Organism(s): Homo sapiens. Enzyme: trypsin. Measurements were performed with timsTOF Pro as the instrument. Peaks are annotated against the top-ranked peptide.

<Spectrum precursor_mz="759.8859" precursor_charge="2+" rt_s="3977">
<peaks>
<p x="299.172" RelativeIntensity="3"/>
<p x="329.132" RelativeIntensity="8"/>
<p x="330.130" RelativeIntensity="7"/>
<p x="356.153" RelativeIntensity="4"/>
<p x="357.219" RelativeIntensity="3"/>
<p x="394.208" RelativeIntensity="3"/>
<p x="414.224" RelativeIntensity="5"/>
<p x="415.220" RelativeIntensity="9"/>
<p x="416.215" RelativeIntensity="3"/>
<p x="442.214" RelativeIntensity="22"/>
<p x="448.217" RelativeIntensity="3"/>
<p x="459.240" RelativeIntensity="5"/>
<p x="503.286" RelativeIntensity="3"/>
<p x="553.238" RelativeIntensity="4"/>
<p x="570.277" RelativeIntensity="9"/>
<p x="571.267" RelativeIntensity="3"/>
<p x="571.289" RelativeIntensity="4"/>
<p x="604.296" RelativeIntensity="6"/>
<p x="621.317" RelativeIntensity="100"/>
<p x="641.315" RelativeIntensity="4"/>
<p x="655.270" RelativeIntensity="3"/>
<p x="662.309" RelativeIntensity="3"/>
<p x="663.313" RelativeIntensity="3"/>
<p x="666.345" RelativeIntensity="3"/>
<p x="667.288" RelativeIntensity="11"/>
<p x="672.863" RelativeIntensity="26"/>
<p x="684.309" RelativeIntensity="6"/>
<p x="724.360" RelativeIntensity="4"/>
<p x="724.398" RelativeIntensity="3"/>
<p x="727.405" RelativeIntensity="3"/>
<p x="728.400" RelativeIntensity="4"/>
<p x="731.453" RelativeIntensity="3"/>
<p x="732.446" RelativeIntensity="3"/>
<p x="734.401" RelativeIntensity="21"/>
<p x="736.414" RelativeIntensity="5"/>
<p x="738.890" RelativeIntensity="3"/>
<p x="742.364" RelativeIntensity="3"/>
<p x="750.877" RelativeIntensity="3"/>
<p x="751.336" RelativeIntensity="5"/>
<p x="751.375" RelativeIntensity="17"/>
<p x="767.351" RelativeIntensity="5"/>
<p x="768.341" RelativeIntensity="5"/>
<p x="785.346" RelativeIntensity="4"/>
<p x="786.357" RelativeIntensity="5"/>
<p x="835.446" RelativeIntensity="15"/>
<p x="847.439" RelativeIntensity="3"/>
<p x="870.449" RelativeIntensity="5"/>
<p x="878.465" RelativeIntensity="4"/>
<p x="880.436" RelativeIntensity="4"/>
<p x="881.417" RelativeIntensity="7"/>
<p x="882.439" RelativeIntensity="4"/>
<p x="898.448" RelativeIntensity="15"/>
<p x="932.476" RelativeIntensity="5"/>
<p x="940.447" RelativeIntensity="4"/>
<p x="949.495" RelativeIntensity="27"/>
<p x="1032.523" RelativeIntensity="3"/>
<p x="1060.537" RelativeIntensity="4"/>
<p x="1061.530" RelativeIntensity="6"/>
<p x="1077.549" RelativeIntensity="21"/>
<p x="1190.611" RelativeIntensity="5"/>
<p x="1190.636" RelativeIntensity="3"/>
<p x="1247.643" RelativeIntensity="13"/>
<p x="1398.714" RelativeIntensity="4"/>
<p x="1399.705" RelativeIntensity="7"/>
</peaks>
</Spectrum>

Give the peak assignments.
621.317 -> y(4) | 734.401 -> y(5) | 835.446 -> y(6) | 949.495 -> y(7) | 1077.549 -> y(8) | 1190.636 -> y(9) | 1247.643 -> y(10) | 672.863 -> y(11)^2+ | 329.132 -> b(3) | 442.214 -> b(4) | 570.277 -> b(5) | 684.309 -> b(6) | 898.448 -> b(8) | 604.296 -> y(4)-NH3 | 932.476 -> y(7)-NH3 | 1060.537 -> y(8)-NH3 | 553.238 -> b(5)-NH3 | 667.288 -> b(6)-NH3 | 767.351 -> b(7)-H2O | 768.341 -> b(7)-NH3 | 880.436 -> b(8)-H2O | 881.417 -> b(8)-NH3 | 870.449 -> a(8) | 750.877 -> p-H2O^2+ | 751.375 -> p-NH3^2+ | 299.172 -> internal-GLQ

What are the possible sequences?
C(pam)PGLQNTIPWYR
How sure: 99%
Alternative assignments: none in contention

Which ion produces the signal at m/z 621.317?
m/z 621.317, ion y(4), the last 4 residues (PWYR), charge 1+.

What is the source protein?
IgGFc-binding protein (FCGBP, Q9Y6R7), residues 5265 to 5276.

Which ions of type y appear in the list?
y4, y5, y6, y7, y8, y9, y10 and y11.

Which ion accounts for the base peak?
At m/z 621.317 the ion is y(4), which denotes the last 4 residues (PWYR), charge 1+.